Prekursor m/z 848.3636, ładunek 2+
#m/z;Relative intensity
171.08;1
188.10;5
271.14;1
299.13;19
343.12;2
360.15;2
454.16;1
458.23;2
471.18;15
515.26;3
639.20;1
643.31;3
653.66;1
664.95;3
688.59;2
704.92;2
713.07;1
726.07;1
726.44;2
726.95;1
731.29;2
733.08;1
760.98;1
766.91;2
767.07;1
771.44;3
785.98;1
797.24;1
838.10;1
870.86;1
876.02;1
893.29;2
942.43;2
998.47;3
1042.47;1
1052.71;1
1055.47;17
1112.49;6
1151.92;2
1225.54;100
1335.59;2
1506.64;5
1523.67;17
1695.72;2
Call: GDP(ox)GQP(ox)GP(ox)P(ox)GEQGP(ox)P(ox)GR (medium)
Matched peaks:
y12: 1225.54
P(ox)GQ internal: 299.13
y10: 1055.47
y15: 1523.67
b5: 471.18
y11: 1112.49
y15-NH3: 1506.64
y5: 515.26
y6: 643.31
y4: 458.23
y9: 942.43
parent: 1695.72
y13-H2O: 1335.59
b4: 343.12
b5-NH3: 454.16
P(ox)G internal: 171.08

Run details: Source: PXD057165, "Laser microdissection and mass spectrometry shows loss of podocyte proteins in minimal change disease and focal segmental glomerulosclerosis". Derived from Homo sapiens. Sample conditions: material: kidney glomeruli (laser-microdissected, FFPE biopsy); clinical group: membranous nephropathy. Enzymatic digestion was performed using trypsin. Instrument | Q Exactive.